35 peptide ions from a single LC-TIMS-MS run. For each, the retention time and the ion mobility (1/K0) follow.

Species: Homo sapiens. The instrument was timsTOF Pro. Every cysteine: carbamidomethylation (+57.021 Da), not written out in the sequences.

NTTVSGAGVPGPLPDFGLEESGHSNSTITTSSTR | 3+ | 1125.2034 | 69.2 min | 1.097
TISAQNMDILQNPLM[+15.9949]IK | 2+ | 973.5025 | 81.4 min | 1.172
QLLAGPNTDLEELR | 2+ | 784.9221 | 63.8 min | 1.096
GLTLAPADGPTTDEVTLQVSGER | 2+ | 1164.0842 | 69.8 min | 1.249
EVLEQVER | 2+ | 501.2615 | 31.5 min | 0.831
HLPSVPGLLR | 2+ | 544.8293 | 53.0 min | 0.902
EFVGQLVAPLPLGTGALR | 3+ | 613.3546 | 91.1 min | 0.952
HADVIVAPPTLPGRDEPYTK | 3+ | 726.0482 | 51.3 min | 0.923
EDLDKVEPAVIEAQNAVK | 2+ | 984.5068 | 58.4 min | 1.167
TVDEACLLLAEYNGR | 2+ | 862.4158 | 69.8 min | 1.085
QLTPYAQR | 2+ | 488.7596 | 26.0 min | 0.835
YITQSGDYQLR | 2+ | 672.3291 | 39.3 min | 0.955
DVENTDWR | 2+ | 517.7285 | 32.2 min | 0.834
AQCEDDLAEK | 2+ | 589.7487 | 19.6 min | 0.888
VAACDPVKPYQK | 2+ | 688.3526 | 26.5 min | 1.004
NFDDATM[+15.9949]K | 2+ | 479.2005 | 17.4 min | 0.801
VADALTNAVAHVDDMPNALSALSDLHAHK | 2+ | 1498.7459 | 84.2 min | 1.297
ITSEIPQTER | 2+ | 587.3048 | 30.6 min | 0.892
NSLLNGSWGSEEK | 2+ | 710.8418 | 50.8 min | 0.981
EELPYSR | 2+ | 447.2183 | 29.7 min | 0.800
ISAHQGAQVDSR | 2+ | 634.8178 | 14.5 min | 0.941
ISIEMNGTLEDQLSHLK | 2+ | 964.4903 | 72.9 min | 1.204
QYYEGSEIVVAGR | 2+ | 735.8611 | 46.1 min | 1.012
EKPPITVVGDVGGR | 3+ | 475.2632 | 42.3 min | 0.788
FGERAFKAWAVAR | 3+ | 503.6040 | 46.1 min | 0.827
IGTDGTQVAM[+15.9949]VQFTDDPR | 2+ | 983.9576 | 54.2 min | 1.125
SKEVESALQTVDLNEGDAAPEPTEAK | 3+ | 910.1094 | 55.8 min | 0.990
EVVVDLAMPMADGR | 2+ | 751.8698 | 72.3 min | 1.010
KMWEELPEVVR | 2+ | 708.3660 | 57.5 min | 0.984
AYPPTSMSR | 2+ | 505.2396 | 26.4 min | 0.848
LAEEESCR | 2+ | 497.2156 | 12.9 min | 0.824
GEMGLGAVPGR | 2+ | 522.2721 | 41.0 min | 0.865
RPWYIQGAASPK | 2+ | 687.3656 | 36.6 min | 1.014
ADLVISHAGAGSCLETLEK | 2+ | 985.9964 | 55.3 min | 1.214
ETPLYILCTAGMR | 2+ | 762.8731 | 76.1 min | 1.003